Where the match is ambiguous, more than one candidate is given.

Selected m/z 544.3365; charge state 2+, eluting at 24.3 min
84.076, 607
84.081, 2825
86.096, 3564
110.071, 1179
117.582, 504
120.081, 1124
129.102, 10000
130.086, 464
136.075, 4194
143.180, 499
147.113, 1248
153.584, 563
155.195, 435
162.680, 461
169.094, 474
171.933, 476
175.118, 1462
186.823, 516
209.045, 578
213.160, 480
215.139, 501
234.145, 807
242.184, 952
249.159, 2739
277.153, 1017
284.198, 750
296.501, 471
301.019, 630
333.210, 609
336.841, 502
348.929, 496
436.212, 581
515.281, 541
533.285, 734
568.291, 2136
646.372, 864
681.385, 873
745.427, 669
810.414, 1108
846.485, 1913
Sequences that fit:
  IKTVIAEVSK, 0.99
Modified residues: none | Elemental formula: C49H90N12O15 | Theoretical neutral mass: 1086.6649 Da | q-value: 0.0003 | Protein: Large ribosomal subunit protein uL29 (rpmC, A0A0K2GAK8) | Taxon: Nitrospira moscoviensis | Residues whose order the peaks leave open: I1-K2, T3-V4, A6-E7
Ions assigned:
84.076, 607 [?]
84.081, 2825 [Imm-K-NH3]
86.096, 3564 [Imm-L/I]
110.071, 1179 [?]
117.582, 504 [?]
120.081, 1124 [?]
129.102, 10000 [y1-H2O]
130.086, 464 [y1-NH3]
136.075, 4194 [?]
143.180, 499 [?]
147.113, 1248 [y1]
153.584, 563 [?]
155.195, 435 [?]
162.680, 461 [?]
169.094, 474 [?]
171.933, 476 [?]
175.118, 1462 [?]
186.823, 516 [?]
209.045, 578 [?]
213.160, 480 [?]
215.139, 501 [?]
234.145, 807 [y2]
242.184, 952 [b2]
249.159, 2739 [?]
277.153, 1017 [?]
284.198, 750 [?]
296.501, 471 [?]
301.019, 630 [?]
333.210, 609 [y3]
336.841, 502 [?]
348.929, 496 [?]
436.212, 581 [?]
515.281, 541 [y5-H2O]
533.285, 734 [y5]
568.291, 2136 [?]
646.372, 864 [y6]
681.385, 873 [?]
745.427, 669 [?]
810.414, 1108 [?]
846.485, 1913 [y8]

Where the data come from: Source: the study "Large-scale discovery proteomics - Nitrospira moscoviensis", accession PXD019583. Sampled organism(s): Nitrospira moscoviensis. Conditions of this sample: run type: fraction series; strain: M-1; genome: NZ_CP011801.1; material: cells; medium: NOB mineral salts medium with nitrite; setting: membrane bioreactor, steady state; extract: soluble protein fraction, high pH reversed-phase fractionated; fraction: high pH fraction 4. Peptides were generated by digestion with trypsin. Instrument = Q Exactive.